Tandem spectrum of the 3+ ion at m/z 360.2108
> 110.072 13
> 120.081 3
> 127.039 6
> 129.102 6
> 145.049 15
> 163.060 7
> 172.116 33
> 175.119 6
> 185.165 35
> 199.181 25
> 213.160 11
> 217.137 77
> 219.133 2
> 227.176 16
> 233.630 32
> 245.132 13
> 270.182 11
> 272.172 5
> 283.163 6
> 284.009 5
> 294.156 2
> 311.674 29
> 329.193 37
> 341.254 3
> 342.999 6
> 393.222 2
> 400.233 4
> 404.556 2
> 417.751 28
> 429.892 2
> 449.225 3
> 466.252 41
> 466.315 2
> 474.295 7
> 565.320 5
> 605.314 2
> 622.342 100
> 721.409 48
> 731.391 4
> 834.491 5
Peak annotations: y1 +R at 175.119, y2 +P at 272.172, y3 +G at 329.193, y4 +H at 466.252, y4^2 at 233.630, y5 +V at 565.320, y5^2 at 283.163, y6 +G at 622.342, y6^2 at 311.674, y7 +V at 721.409, y8 +L at 834.491, y8^2 at 417.751, y9^2 +L at 474.295, b2 +ML at 245.132, y4-NH3 at 449.225, y6-NH3 at 605.314, a2 at 217.137, int. LV-CO at 185.165, int. LL-CO at 199.181, int. LV at 213.160, int. LL at 227.176, int. LVG at 270.182, int. GVH at 294.156, int. VGVH at 393.222, immonium H at 110.072
ID: MLLVGVHGPR 0.99
Modified residues: none
Share of listed intensity explained: 85%
Bond coverage: 9 of 9
Protein match: Filamin-A (FLNA, P21333)

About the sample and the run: Organism(s): Homo sapiens. How were the ions fragmented? By HCD.